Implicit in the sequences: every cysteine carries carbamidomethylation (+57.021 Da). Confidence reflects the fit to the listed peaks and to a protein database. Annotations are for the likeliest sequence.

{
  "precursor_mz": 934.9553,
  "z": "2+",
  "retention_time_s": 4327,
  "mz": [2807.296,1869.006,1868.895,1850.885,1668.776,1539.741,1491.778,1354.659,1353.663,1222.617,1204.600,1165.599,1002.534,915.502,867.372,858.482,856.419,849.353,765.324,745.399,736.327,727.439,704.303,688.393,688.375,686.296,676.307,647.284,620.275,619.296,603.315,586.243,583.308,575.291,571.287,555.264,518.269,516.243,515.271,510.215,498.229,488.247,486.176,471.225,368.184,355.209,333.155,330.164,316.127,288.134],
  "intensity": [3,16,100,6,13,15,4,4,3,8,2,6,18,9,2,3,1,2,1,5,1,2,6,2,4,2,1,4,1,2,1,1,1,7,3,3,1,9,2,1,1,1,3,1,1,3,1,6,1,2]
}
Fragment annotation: 355.209 = y3 | 518.269 = y4 | 575.291 = y5 | 688.375 = y6 | 745.399 = y7 | 858.482 = y8 | 915.502 = y9 | 1002.534 = y10 | 1165.599 = y11 | 583.308 = y11^2 | 1222.617 = y12 | 1353.663 = y13 | 1539.741 = y14 | 1668.776 = y15 | 330.164 = b3 | 516.243 = b4 | 647.284 = b5 | 704.303 = b6 | 867.372 = b7 | 1204.600 = y12-H2O | 498.229 = b4-H2O | 686.296 = b6-H2O | 849.353 = b7-H2O | 488.247 = a4 | 676.307 = a6 | 1868.895 = prec | 288.134 = internal EW-CO | 316.127 = internal EW | 1354.659 = y13 iso1
Putative peptide: SLEWMGYSGLGLGYHAK
Reliability: 0.99
Next best: none in contention
PTMs: none
Formula: C86H125N21O24S
Calculated monoisotopic mass: 1867.8927 Da
Precursor mass error: +1.8 ppm
Matched intensity: 81%
Cleavages seen: 13 of 16
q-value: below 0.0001
Residues whose order the peaks leave open: S1-L2, H15-K17

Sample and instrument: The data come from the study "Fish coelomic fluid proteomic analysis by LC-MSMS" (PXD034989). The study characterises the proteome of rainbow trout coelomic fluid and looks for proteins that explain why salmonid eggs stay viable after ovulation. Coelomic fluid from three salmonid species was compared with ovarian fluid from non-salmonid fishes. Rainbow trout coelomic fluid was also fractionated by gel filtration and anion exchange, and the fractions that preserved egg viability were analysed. The peptides result from digestion with trypsin. Mass spectrometer: timsTOF Pro.